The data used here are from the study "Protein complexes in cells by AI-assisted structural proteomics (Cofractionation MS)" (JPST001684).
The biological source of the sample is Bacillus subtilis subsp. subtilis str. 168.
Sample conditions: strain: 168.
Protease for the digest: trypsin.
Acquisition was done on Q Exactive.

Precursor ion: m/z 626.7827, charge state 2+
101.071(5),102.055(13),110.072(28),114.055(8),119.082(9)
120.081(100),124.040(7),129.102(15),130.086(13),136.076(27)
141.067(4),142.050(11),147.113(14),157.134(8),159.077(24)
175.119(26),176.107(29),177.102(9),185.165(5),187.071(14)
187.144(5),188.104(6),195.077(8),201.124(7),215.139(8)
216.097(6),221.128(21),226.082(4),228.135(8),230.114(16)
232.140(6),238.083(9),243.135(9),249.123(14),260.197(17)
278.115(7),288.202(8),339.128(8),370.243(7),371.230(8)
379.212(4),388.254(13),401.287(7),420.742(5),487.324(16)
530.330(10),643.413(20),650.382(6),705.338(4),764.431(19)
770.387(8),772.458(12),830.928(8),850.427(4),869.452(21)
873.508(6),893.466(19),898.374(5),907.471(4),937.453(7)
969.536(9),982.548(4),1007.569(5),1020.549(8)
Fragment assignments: {"175.119": "y1", "232.140": "y2", "379.212": "y3", "850.427": "y7", "937.453": "y8", "187.071": "b2", "159.077": "a2", "102.055": "Imm-E", "120.081": "Imm-F"}
Best match: DAESGDWLFGR (0.99)
PTMs: none
Theoretical neutral mass: 1251.5520 Da
Matched intensity: 25%
Cleavages seen: 6 of 10
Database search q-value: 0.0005
From protein: Uncharacterized protein YqjN (yqjN, P54551)
Position in protein: 122-132
Species: Bacillus subtilis
Observed mass: 1251.551 Da